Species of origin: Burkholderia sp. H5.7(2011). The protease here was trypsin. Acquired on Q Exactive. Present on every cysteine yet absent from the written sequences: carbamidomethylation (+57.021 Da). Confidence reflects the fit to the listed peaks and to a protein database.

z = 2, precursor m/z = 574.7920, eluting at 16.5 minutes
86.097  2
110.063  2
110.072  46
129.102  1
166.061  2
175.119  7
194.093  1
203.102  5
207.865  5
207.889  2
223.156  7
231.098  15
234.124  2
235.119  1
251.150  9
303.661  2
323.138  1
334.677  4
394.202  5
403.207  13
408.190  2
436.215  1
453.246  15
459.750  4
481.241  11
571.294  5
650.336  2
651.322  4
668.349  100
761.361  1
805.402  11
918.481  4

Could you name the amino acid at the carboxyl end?
That is arginine (R).

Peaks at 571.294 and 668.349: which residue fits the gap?
For a gap of 97.055, the match is proline (P), with residue mass 97.053.

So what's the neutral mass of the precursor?
Taking the proton mass 1.00728 off the m/z and then multiplying by 2 gives 1147.569 Da.

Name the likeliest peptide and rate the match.
TELHPSTAHR 99%

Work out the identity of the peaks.
Imm-L/I at 86.097; Imm-H at 110.072; y1+ at 175.119; a2+ at 203.102; internal LH-CO at 223.156; b2+ at 231.098; internal HP at 235.119; internal LH at 251.150; y6++ at 334.677; y7-H2O++ at 394.202; y7++ at 403.207; a4+ at 453.246; y8++ at 459.750; b4+ at 481.241; y5+ at 571.294; y6-H2O+ at 650.336; y6-NH3+ at 651.322; y6+ at 668.349; y7+ at 805.402; y8+ at 918.481

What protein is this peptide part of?
IclR family transcriptional regulator (kdgR_8, A0AAE8T645, Burkholderia cepacia), residues 41 to 50; it is shared, with other genes numbering 9.

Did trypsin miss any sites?
It has none.

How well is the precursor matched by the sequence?
Calculated m/z: 574.7940; error: -3.5 ppm.